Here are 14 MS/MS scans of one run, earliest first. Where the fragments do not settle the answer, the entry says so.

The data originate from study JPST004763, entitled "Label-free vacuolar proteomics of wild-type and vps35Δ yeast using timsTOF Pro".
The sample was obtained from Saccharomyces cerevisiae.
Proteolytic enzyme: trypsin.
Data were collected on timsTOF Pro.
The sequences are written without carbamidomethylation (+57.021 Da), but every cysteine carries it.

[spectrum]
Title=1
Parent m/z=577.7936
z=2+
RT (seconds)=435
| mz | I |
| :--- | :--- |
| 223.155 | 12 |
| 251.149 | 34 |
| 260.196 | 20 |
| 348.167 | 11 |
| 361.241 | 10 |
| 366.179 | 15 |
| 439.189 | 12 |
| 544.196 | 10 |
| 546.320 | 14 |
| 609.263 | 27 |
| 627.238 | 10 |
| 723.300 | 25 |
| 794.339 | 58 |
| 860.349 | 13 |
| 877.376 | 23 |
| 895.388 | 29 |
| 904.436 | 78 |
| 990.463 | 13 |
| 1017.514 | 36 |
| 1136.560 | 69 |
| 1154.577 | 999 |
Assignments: 260.196 [y2], 361.241 [y3], 546.320 [y5], 904.436 [y8], 1017.514 [y9], 251.149 [b2], 366.179 [b3], 609.263 [b5], 723.300 [b6], 794.339 [b7], 895.388 [b8], 348.167 [b3-H2O], 877.376 [b8-H2O], 439.189 [b8-H2O^2+], 990.463 [b9-H2O], 223.155 [a2], 1154.577 [parent]
Peptide: HLDNENATIK
Confidence: 99%
Calculated monoisotopic mass: 1153.5728 Da
Explained intensity: 93%
Cleavages seen: 7 of 9
Protein match: Transcriptional regulatory protein UME1 (UME1, Q03010)
Location: 206-215
Observed mass: 1153.573 Da

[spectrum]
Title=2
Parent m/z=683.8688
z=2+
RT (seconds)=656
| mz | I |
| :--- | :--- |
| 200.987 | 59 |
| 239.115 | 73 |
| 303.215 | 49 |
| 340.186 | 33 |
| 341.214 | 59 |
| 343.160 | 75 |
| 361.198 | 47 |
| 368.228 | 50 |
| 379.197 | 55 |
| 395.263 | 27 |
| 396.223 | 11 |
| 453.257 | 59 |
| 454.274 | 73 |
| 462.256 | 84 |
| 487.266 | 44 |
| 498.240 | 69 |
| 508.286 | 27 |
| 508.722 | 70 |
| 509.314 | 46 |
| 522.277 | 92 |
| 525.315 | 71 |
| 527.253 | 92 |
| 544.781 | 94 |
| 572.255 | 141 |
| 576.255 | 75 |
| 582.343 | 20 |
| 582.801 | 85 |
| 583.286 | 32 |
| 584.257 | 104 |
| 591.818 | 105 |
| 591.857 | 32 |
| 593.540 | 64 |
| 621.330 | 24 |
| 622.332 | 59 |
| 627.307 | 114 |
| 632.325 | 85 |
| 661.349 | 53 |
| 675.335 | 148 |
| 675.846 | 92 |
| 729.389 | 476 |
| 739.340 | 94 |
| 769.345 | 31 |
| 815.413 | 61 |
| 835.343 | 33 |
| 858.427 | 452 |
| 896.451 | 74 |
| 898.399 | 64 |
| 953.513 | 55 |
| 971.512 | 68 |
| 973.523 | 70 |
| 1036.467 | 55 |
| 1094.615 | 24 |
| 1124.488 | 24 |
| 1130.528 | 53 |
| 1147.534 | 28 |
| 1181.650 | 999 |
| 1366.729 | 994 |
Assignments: 303.215 [y2], 632.325 [y5], 729.389 [y6], 858.427 [y7], 971.512 [y8], 1181.650 [y10], 396.223 [b4], 509.314 [b5], 953.513 [y8-H2O], 379.197 [b4-NH3], 621.330 [b6-NH3], 368.228 [a4], 1366.729 [parent], 340.186 [internal IEP], 395.263 [internal APLI]
Peptide: NAPLIEPEAEKR
Confidence: 99%
Calculated monoisotopic mass: 1365.7252 Da
Explained intensity: 55%
Cleavages seen: 6 of 11
Protein match: Signal transduction protein MDG1 (MDG1, P53885)
Location: 114-125
Observed mass: 1365.723 Da

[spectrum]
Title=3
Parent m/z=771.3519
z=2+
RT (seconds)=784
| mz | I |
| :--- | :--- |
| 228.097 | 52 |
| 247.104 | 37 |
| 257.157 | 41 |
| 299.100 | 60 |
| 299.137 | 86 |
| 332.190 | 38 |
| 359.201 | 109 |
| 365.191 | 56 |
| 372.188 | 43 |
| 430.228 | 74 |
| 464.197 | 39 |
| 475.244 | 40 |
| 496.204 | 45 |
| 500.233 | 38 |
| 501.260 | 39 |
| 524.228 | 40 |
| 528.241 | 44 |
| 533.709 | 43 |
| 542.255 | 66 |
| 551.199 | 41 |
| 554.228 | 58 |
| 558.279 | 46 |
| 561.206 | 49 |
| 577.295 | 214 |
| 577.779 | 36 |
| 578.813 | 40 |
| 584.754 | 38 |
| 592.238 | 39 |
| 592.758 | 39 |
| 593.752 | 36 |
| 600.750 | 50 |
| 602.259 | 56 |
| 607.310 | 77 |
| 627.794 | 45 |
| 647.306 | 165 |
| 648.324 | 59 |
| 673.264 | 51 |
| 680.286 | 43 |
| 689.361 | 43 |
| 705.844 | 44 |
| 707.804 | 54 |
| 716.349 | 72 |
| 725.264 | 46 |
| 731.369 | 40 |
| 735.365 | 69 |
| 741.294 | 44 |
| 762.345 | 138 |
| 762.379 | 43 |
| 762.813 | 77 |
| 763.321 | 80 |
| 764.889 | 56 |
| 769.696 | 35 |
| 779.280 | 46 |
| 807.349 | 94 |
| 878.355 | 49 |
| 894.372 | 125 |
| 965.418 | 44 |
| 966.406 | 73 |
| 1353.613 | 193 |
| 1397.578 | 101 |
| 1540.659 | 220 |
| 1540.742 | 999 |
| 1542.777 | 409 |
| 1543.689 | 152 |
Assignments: 647.306 [y7], 807.349 [y8], 894.372 [y9], 965.418 [y10], 1353.613 [y13], 430.228 [b4], 577.295 [b5], 648.324 [b6], 735.365 [b7], 257.157 [y2-NH3], 299.137 [b3-H2O], 878.355 [b8-NH3], 762.345 [parent-H2O^2+]
Peptide: STQLFASCGGDGSVR
Confidence: 90%
Calculated monoisotopic mass: 1540.6940 Da
Explained intensity: 25%
Cleavages seen: 6 of 14
Protein match: WD repeat-containing protein YPL247C (YPL247C, Q12523)
Location: 299-313
Observed mass: 1540.689 Da

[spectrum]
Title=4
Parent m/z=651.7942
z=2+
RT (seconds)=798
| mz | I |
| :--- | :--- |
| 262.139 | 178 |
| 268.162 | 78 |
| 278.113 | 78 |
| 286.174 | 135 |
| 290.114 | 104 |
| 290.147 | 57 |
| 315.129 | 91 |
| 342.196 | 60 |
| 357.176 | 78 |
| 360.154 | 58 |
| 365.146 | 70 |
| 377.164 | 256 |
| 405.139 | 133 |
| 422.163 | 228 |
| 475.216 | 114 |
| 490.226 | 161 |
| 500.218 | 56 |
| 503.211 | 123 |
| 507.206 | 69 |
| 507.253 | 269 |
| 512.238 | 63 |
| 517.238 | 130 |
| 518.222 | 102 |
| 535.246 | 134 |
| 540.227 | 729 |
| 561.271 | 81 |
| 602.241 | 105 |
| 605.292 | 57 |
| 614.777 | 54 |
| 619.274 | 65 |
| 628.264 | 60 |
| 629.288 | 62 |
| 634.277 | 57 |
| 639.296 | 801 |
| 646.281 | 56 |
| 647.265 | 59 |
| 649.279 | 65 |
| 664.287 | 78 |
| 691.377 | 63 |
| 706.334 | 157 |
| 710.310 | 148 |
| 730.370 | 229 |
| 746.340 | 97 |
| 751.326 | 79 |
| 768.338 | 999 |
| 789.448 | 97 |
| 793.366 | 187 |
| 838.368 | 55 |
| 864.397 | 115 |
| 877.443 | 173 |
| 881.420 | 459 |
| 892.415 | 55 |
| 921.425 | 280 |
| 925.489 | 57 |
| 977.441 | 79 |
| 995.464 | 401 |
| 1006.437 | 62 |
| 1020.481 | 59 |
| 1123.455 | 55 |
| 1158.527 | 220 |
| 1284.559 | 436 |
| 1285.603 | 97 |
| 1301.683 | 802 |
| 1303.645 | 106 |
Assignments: 262.139 [y2], 377.164 [y3], 540.227 [y4], 639.296 [y5], 768.338 [y6], 881.420 [y7], 995.464 [y8], 1158.527 [y9], 422.163 [b4], 535.246 [b5], 664.287 [b6], 864.397 [y7-NH3], 290.114 [b3-H2O], 405.139 [b4-NH3], 517.238 [b5-H2O], 518.222 [b5-NH3], 646.281 [b6-H2O], 647.265 [b6-NH3], 507.253 [a5], 278.113 [internal YN], 357.176 [internal NLE], 365.146 [internal SYN], 507.206 [internal EVYD]
Peptide: GSYNLEVYDDK
Confidence: 99%
Calculated monoisotopic mass: 1301.5776 Da
Explained intensity: 54%
Cleavages seen: 8 of 10
Protein match: Protein ERP6 (ERP6, P53198)
Location: 44-54
Observed mass: 1301.574 Da

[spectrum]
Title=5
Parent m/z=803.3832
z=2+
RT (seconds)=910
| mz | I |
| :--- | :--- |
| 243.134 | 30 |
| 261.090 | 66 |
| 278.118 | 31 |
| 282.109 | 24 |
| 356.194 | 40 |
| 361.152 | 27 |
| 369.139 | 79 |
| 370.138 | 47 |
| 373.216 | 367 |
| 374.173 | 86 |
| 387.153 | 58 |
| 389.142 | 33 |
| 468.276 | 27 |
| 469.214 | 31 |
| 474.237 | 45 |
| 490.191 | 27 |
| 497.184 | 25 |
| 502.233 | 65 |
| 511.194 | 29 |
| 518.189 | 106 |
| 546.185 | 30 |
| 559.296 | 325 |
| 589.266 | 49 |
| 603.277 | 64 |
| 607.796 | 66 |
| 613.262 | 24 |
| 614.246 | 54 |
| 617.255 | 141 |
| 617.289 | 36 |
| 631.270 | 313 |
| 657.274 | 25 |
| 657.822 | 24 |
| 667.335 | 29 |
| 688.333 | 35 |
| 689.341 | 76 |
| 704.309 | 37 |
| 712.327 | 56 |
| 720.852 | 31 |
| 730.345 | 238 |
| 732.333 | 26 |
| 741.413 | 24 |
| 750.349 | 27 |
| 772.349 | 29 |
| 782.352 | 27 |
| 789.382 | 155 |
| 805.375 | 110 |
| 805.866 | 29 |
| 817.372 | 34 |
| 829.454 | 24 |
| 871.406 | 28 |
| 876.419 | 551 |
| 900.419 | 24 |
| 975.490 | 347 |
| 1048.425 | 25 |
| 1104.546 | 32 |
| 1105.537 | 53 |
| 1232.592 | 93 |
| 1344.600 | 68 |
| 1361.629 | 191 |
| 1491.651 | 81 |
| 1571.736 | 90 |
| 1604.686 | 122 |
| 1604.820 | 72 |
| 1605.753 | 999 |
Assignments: 373.216 [y3], 559.296 [y4], 688.333 [y5], 789.382 [y6], 876.419 [y7], 975.490 [y8], 1104.546 [y9], 1232.592 [y10], 1361.629 [y11], 374.173 [b3], 502.233 [b4], 631.270 [b5], 730.345 [b6], 817.372 [b7], 356.194 [y3-NH3], 772.349 [y6-NH3], 607.796 [y10-H2O^2+], 1344.600 [y11-NH3], 613.262 [b5-H2O], 614.246 [b5-NH3], 712.327 [b6-H2O], 900.419 [b8-H2O], 474.237 [a4], 603.277 [a5], 1605.753 [parent], 261.090 [internal ME], 518.189 [internal MEQE]
Peptide: IMEQEVSTEWPTR
Confidence: 99%
Calculated monoisotopic mass: 1604.7505 Da
Explained intensity: 73%
Cleavages seen: 9 of 12
Protein match: GTPase-activating protein BEM2/IPL2 (BEM2, P39960)
Location: 1270-1282
Observed mass: 1604.752 Da

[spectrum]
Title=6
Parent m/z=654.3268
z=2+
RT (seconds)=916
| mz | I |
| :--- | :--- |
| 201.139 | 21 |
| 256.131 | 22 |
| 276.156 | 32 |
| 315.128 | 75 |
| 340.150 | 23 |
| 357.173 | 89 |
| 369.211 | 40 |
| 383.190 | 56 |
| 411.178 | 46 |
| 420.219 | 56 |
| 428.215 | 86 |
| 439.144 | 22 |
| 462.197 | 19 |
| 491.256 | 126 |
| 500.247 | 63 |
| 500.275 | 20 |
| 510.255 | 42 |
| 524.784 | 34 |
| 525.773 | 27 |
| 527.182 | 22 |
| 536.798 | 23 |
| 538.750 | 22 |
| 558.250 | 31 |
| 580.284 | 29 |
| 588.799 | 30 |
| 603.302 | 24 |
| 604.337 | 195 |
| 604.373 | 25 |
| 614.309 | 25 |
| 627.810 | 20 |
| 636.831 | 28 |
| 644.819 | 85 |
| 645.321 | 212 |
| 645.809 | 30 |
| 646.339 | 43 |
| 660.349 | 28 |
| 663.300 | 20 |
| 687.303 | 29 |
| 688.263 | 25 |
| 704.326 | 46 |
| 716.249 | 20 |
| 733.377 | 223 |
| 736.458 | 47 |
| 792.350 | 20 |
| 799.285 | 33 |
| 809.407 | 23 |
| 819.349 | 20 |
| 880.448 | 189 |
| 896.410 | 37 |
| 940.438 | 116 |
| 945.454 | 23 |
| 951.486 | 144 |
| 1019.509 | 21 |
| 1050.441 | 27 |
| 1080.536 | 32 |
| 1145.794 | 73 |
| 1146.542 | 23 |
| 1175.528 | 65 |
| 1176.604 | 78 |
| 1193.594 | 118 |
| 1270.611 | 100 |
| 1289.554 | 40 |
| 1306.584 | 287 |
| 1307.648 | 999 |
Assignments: no ion series assigned
Peptide: unidentified
Observed mass: 1306.639 Da

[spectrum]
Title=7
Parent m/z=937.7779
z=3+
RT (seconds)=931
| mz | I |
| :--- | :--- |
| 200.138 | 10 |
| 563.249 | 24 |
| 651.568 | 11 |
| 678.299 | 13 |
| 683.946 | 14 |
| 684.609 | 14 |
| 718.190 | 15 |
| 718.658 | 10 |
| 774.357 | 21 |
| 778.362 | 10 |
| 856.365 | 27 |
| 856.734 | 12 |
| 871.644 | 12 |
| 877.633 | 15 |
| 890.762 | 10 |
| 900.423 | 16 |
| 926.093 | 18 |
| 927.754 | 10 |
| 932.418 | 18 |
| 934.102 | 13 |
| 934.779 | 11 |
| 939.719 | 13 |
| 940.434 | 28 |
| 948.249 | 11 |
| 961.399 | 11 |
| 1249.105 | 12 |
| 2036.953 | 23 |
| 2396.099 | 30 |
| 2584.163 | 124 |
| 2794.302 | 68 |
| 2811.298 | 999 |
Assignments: 774.357 [y13^2+], 2396.099 [y20], 2584.163 [y22], 563.249 [b5], 200.138 [a2], 2811.298 [parent]
Peptide: NLSTM(+15.99)NVDPLYSSYHYSHPTLAER
Confidence: 60%
Observed mass: 2810.312 Da

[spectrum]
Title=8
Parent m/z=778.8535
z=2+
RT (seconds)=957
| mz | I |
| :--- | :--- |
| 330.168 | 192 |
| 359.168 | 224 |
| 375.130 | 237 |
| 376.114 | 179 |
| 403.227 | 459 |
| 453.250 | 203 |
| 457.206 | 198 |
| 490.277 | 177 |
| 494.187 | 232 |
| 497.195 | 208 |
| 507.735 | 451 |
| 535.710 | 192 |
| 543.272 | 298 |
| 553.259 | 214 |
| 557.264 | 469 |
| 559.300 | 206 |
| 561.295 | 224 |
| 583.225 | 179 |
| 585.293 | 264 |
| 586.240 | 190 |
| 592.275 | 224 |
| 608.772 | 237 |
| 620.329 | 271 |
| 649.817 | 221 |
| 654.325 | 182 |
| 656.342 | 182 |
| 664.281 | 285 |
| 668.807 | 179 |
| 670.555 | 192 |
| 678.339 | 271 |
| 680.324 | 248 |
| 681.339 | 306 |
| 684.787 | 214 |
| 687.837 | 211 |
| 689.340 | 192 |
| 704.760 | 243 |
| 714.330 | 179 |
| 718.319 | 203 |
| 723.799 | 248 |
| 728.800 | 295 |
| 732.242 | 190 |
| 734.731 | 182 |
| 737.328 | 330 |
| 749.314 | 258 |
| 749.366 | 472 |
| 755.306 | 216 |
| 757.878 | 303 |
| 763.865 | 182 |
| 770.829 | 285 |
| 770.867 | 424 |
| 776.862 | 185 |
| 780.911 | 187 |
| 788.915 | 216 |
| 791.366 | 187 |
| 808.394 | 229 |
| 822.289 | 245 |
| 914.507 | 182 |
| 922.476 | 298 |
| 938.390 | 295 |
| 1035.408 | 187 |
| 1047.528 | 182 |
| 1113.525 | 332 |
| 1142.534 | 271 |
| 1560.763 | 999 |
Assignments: 403.227 [y3], 680.324 [y5], 808.394 [y6], 749.314 [b6], 791.366 [y6-NH3], 375.130 [b3-H2O], 376.114 [b3-NH3]
Peptide: NYDENLQNYLDR
Confidence: 90%
Calculated monoisotopic mass: 1555.6903 Da
Explained intensity: 11%
Cleavages seen: 3 of 11
Protein match: High affinity cysteine transporter (YCT1, Q12235)
Location: 479-490
Observed mass: 1555.692 Da

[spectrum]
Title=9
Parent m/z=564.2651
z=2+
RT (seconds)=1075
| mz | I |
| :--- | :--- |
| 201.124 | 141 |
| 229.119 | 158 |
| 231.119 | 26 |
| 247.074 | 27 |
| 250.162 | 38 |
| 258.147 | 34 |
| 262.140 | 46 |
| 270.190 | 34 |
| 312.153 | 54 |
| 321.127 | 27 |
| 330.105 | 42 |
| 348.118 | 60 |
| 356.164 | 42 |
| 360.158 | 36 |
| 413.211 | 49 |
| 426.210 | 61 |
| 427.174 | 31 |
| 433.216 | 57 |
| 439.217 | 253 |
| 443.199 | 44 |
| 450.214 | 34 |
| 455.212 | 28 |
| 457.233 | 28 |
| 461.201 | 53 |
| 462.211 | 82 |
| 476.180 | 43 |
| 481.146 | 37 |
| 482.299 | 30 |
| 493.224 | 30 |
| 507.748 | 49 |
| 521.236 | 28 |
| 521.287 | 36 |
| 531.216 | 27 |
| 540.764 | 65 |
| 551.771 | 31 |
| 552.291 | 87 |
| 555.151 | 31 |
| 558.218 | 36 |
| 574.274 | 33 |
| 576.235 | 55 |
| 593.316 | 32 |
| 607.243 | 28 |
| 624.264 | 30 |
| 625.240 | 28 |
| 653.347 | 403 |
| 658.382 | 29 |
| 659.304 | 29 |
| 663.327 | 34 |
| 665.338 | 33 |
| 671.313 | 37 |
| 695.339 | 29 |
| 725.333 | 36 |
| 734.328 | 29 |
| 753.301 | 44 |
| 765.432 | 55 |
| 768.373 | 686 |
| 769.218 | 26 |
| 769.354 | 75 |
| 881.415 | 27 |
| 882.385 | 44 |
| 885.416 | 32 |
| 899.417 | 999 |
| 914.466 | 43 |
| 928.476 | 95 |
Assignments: 439.217 [y3], 653.347 [y5], 768.373 [y6], 899.417 [y7], 450.214 [y7^2+], 229.119 [b2], 360.158 [b3], 576.235 [b5], 258.147 [y2-H2O], 881.415 [y7-H2O], 882.385 [y7-NH3], 558.218 [b5-H2O], 671.313 [b6-H2O], 201.124 [a2], 247.074 [internal MD]
Peptide: DLMDTLYEK
Confidence: 99%
Calculated monoisotopic mass: 1126.5216 Da
Explained intensity: 59%
Cleavages seen: 5 of 8
Protein match: Nucleolar GTP-binding protein 1 (NOG1, Q02892)
Location: 80-88
Observed mass: 1126.516 Da

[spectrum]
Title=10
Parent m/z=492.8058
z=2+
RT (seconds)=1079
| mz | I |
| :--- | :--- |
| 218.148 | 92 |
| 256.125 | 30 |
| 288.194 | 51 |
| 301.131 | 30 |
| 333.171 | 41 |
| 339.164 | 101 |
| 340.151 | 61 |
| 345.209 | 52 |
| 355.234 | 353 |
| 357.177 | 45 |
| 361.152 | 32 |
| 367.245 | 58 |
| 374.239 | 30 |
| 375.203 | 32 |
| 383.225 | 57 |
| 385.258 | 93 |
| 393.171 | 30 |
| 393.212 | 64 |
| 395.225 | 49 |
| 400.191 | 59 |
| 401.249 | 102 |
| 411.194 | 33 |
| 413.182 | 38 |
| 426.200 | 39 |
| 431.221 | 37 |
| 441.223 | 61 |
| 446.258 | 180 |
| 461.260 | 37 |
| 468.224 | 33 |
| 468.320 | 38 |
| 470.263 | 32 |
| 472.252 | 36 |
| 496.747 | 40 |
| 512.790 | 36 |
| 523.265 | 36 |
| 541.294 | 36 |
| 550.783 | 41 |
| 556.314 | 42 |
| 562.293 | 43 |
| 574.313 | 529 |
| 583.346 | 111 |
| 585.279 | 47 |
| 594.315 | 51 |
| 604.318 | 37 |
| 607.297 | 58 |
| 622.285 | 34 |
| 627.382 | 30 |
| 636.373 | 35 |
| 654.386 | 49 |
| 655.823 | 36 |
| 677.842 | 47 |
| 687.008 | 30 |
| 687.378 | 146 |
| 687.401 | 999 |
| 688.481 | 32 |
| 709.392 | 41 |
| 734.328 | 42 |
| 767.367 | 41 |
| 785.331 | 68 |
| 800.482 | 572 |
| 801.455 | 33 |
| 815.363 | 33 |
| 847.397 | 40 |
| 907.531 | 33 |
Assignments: 218.148 [y2], 333.171 [y3], 446.258 [y4], 574.313 [y5], 687.401 [y6], 800.482 [y7], 355.234 [internal ILQ], 357.177 [internal QID]
Peptide: ALILQIDAK
Confidence: 99%
Calculated monoisotopic mass: 983.6015 Da
Explained intensity: 51%
Cleavages seen: 6 of 8
Protein match: General transcription and DNA repair factor IIH subunit TFB5 (TFB5, Q3E7C1)
Location: 18-26
Observed mass: 983.597 Da

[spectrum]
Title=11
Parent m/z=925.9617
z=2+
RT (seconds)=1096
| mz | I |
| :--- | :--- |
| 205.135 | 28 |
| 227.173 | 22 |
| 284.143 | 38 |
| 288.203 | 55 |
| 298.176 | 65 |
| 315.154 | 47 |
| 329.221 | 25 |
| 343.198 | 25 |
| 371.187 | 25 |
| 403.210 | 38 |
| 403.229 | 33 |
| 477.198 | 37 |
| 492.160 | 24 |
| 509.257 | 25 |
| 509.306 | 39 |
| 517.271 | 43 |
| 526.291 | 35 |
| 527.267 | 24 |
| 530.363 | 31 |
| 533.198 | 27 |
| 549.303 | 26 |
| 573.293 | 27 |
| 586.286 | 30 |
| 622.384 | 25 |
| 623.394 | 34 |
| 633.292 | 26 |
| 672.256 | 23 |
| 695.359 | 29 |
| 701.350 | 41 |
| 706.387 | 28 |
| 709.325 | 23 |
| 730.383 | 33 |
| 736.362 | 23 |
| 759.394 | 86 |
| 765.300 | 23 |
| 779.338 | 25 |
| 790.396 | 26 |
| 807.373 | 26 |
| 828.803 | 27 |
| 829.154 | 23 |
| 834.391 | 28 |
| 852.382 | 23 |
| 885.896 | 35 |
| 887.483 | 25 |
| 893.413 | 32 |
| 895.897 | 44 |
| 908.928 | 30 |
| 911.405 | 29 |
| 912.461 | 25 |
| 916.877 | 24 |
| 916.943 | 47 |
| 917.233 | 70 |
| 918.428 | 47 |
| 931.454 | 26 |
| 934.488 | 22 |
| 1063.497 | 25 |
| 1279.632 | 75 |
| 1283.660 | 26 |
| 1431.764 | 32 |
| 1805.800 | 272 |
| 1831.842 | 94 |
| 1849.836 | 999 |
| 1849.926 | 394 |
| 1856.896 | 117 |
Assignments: 288.203 [y2], 403.229 [y3], 517.271 [y4], 759.394 [y6], 1279.632 [y10], 916.943 [parent-H2O^2+]
Peptide: ELDTLQQTYELNDLR
Confidence: 90%
Calculated monoisotopic mass: 1849.9058 Da
Explained intensity: 9%
Cleavages seen: 5 of 14
Protein match: DASH complex subunit SPC19 (SPC19, Q03954)
Location: 87-101
Observed mass: 1849.909 Da

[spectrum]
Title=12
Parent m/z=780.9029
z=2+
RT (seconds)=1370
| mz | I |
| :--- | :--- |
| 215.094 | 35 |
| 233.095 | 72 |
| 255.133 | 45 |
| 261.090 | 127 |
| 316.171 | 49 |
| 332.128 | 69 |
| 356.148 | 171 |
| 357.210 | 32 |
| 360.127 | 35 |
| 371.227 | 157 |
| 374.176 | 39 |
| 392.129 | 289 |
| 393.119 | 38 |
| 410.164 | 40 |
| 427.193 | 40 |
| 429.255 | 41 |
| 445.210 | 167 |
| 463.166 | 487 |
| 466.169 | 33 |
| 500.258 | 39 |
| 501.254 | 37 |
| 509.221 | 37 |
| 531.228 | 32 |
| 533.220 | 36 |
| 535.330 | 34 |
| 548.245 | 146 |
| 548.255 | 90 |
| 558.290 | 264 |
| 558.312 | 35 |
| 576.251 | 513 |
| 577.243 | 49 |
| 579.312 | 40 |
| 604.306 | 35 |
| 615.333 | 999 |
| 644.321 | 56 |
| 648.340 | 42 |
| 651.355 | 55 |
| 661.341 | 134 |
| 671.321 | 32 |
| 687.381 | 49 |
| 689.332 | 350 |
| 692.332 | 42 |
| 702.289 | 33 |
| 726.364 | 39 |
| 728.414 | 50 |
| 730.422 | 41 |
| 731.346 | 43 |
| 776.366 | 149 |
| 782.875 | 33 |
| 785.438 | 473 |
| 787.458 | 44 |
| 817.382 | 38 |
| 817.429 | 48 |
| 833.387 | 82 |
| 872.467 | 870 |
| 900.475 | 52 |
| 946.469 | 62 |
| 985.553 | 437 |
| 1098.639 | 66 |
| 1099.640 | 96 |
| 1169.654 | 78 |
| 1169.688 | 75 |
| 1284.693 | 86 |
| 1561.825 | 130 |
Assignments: 615.333 [y5], 728.414 [y6], 785.438 [y7], 872.467 [y8], 985.553 [y9], 1098.639 [y10], 1169.688 [y11], 261.090 [b2], 392.129 [b3], 463.166 [b4], 576.251 [b5], 689.332 [b6], 776.366 [b7], 833.387 [b8], 946.469 [b9], 371.227 [y3-H2O], 501.254 [y4-NH3], 671.321 [b6-H2O], 233.095 [a2], 548.255 [a5], 661.341 [a6], 332.128 [internal EMA], 429.255 [internal MALL], 445.210 [internal EMAL]
Peptide: MEMALLSGIPEEIK
Confidence: 99%
Calculated monoisotopic mass: 1559.7939 Da
Explained intensity: 72%
Cleavages seen: 8 of 13
Protein match: Chromatin structure-remodeling complex subunit RSC9 (RSC9, Q03124)
Location: 85-98
Observed mass: 1559.791 Da

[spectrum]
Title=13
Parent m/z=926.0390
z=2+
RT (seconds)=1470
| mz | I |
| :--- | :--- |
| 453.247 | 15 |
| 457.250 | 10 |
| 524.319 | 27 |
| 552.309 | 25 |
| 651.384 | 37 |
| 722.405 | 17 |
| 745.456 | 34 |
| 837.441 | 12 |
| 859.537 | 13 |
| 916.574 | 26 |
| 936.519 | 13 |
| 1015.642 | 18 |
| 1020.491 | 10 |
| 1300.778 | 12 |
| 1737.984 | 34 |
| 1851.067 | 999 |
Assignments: 745.456 [y7], 1737.984 [y17], 453.247 [b4], 552.309 [b5], 651.384 [b6], 837.441 [b8], 936.519 [b9], 524.319 [a5], 1851.067 [parent]
Peptide: IPQNVVADVGIGSIISLR
Confidence: 90%
Calculated monoisotopic mass: 1850.0625 Da
Explained intensity: 92%
Cleavages seen: 7 of 17
Protein match: Dolichyl-phosphate-mannose--protein mannosyltransferase 1 (PMT1, P33775)
Location: 319-336
Observed mass: 1850.063 Da

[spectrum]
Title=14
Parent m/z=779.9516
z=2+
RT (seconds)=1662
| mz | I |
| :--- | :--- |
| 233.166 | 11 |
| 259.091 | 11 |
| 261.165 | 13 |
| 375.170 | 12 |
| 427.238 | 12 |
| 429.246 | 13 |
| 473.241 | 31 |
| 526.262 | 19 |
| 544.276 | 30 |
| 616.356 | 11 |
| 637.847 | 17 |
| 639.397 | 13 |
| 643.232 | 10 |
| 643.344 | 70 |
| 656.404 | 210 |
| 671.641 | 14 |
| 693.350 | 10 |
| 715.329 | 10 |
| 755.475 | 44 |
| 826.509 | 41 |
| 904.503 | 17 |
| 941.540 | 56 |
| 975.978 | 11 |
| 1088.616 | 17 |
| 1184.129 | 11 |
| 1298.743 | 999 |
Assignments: 656.404 [y6], 755.475 [y7], 826.509 [y8], 941.540 [y9], 1088.616 [y10], 1298.743 [y12], 429.246 [y4-NH3], 233.166 [a2], 473.241 [internal PLFD], 544.276 [internal PLFDA], 643.344 [internal PLFDAV]
Peptide: FIPLFDAVPLSAIR
Confidence: 90%
Calculated monoisotopic mass: 1557.8919 Da
Explained intensity: 89%
Cleavages seen: 6 of 13
Protein match: Phosphate metabolism protein 7 (PHM7, Q12252)
Location: 686-699
Observed mass: 1557.889 Da